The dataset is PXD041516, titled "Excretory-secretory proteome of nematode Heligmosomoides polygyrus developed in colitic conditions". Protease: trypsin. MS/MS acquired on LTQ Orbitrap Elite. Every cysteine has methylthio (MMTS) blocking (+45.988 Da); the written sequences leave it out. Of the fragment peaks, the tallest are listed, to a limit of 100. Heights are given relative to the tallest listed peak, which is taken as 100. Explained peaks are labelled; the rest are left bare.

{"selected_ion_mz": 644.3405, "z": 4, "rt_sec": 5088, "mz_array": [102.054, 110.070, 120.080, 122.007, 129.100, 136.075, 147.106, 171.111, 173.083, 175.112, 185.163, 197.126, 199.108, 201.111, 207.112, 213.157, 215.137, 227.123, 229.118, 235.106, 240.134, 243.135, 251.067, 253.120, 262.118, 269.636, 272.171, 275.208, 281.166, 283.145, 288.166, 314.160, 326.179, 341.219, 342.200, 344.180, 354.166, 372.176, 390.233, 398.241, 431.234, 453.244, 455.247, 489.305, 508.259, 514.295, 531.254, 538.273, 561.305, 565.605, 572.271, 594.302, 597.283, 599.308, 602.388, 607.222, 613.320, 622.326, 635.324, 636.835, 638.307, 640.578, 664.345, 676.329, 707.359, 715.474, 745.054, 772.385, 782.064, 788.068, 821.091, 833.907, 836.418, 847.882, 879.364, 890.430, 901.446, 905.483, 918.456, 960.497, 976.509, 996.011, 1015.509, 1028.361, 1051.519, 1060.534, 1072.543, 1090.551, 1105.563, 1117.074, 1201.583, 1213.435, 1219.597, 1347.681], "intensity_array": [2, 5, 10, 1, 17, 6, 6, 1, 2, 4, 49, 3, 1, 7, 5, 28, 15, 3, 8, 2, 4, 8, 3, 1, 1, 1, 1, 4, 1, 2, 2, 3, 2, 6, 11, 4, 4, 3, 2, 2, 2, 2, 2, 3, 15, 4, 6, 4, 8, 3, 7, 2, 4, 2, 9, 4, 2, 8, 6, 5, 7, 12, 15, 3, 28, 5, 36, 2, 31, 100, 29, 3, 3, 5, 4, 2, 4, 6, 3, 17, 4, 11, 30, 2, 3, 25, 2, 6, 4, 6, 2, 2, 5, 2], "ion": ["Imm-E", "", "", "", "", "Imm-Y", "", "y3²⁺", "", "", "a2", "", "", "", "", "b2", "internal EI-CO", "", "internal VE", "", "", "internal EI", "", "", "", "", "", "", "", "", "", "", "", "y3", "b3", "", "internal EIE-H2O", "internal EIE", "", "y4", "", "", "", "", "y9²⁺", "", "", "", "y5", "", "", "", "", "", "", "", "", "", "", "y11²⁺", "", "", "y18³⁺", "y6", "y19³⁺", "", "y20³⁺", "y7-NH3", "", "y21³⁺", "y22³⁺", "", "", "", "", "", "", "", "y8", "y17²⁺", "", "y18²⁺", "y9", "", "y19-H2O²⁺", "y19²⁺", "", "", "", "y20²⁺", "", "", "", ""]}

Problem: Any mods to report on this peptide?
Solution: Negative.

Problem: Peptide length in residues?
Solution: Its length is 23 residues.

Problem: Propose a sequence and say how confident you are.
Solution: IVEIEAPRPPAEEKPEIDYGPPK
ID confidence: near certain

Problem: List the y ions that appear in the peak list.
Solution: y3, y4, y5, y6, y8, y9, y11, y17, y18, y19, y20, y21 and y22.

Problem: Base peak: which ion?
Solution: The ion y21³⁺ gives the peak at m/z 788.068; it corresponds to the last 21 residues (EIEAPRPPAEEKPEIDYGPPK), charge 3+.

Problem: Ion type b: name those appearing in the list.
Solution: b2 and b3.